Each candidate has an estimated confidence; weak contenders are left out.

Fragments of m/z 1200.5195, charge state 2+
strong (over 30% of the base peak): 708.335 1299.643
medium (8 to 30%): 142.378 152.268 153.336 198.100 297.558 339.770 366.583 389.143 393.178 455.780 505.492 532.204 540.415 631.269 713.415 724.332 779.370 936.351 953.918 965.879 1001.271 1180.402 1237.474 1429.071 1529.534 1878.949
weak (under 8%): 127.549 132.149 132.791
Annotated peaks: 393.178 -> y3, 708.335 -> y6, 779.370 -> y7, 389.143 -> b3-NH3
Top candidate: QYNLDNMM[Oxidation]DGFYIAPAFMDK (0.35) / QYNLDNM[Oxidation]MDGFYIAPAFMDK (0.25)
Same sequence; the site is what is uncertain.

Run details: Species: Arabidopsis thaliana. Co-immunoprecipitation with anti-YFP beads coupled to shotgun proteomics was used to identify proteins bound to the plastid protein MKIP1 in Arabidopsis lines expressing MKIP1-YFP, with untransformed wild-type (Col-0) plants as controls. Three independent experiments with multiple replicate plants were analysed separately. Sample details: strain: Col-0; extract: anti-YFP co-immunoprecipitate. Protease used: trypsin. The peptides were measured on Q Exactive. The peak lists were processed by MaxQuant, which moves fragments of known charge to their 1+ m/z.